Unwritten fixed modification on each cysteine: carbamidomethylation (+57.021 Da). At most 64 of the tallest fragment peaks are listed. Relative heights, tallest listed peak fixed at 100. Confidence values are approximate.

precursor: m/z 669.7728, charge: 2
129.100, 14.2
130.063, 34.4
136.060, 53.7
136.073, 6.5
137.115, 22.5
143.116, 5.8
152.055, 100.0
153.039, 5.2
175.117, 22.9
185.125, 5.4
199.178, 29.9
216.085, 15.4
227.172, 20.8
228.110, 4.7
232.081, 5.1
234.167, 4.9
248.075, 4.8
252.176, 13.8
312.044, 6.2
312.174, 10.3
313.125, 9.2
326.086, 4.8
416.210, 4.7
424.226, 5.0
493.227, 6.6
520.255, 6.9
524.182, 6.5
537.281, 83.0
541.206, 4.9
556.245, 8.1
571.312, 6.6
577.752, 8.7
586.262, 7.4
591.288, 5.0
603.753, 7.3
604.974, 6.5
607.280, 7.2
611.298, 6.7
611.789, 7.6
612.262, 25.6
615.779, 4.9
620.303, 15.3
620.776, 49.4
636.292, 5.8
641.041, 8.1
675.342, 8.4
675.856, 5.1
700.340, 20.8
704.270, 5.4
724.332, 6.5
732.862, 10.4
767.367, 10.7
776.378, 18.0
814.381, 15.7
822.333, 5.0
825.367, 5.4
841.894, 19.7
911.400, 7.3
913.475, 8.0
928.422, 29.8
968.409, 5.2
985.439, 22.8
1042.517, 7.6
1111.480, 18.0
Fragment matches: [(136.07, "imm Y"), (175.12, "y1"), (312.17, "y2"), (313.13, "b3-98"), (326.09, "a2"), (493.23, "y8^2+"), (520.26, "y4-17"), (537.28, "y4"), (541.21, "b5-98"), (577.75, "y9-17^2+"), (586.26, "y9^2+"), (620.78, "precursor-98^2+"), (700.34, "y5"), (704.27, "b6-98"), (814.38, "y6"), (911.40, "y7-17"), (928.42, "y7"), (968.41, "y8-17"), (985.44, "y8")]
Sequence: S(ph)WGNNYPQHR, firm
Formula: C55H76N19O19P | Monoisotopic mass: 1337.5302 Da | Matched intensity: 35% | Bond coverage: 8 of 9 | Measured neutral mass: 1337.531 Da | Order not shown by the fragments: P7-Q8

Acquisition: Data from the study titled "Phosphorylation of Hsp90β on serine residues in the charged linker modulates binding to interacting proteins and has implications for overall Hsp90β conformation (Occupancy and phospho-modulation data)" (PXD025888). In terms of species, the sample is from Homo sapiens. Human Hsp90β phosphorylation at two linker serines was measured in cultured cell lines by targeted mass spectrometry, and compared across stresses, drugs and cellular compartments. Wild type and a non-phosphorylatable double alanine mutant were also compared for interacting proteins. Instrument of acquisition: Orbitrap Fusion.